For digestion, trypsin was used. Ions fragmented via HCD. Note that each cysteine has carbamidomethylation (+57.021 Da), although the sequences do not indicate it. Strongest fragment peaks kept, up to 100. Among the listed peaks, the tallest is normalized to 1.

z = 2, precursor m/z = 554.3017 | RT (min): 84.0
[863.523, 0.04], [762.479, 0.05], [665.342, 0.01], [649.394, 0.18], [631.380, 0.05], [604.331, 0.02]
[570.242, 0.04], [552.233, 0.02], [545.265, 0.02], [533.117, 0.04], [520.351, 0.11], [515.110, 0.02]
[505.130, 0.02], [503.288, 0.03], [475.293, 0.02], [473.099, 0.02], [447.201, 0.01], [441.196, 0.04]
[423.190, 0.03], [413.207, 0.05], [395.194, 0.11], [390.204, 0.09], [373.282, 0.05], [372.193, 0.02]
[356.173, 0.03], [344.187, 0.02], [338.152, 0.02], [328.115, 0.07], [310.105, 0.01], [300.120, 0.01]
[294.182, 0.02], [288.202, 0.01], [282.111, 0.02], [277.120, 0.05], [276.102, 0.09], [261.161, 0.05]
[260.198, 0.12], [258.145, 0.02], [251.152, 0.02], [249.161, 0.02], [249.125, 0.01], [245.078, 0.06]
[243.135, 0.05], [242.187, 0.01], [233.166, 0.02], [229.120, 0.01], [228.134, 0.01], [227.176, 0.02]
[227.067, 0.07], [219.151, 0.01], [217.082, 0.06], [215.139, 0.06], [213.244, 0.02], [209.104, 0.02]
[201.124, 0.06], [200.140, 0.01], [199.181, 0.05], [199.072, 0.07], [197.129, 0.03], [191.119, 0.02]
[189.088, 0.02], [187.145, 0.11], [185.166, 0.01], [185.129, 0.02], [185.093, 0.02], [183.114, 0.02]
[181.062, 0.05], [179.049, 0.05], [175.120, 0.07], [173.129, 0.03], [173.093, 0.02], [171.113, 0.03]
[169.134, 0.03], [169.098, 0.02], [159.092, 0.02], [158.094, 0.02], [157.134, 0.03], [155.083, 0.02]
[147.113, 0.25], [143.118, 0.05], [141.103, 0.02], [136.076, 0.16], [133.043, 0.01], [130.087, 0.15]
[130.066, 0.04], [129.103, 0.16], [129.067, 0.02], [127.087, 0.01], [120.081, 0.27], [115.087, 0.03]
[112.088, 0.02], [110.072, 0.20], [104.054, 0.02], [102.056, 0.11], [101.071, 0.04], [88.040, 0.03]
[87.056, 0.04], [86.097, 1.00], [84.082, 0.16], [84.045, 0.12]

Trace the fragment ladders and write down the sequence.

For precursor m/z 554.3017 and charge 2+: neutral mass 1106.589 Da.

y ladder as read from the C-terminus, with water plus a proton (19.018) as the base:
y1 147.113: +128.095 = K
y2 260.198: +113.085 = L/I
y3 373.282: +113.084 = L/I
y4 520.351: +147.069 = F
y5 649.394: +129.043 = a mass that would fit E
y6 762.479: +113.085 = L/I
y7 863.523: +101.044 = T
The last y ion falls 244.07 short of MH+, which corresponds to a gap that may be D + E, or M(+15.99) + P (this step gives no order)

These singly charged ions give only part of the sequence: [244.07 Da]TL[129.043 Da]FLLK. Any L could be I.

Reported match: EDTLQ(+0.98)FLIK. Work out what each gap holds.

244.07: ED, 244.070 by calculation
129.043: Q(+0.98), 129.043 by calculation
Peptide mass: 1106.586 Da (calculated).

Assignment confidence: almost certain
Fragment ions:
147.113	y1+
260.198	y2+
373.282	y3+
520.351	y4+
649.394	y5+
762.479	y6+
863.523	y7+
245.078	b2+
129.103	y1-H2O+
130.087	y1-NH3+
242.187	y2-H2O+
227.067	b2-H2O+
328.115	b3-H2O+
441.196	b4-H2O+
570.242	b5-H2O+
102.056	a1+
217.082	a2+
187.145	int. TL-CO
197.129	int. TL-H2O
199.181	int. LI-CO
215.139	int. TL
227.176	int. LI
233.166	int. FL-CO
243.135	int. LQ(+0.98)
249.125	int. Q(+0.98)F-CO
261.161	int. FL
277.120	int. Q(+0.98)F
390.204	int. LQ(+0.98)F
503.288	int. LQ(+0.98)FL
84.045	Imm-E-H2O
84.082	Imm-K-NH3
86.097	Imm-L/I
88.040	Imm-D
120.081	Imm-F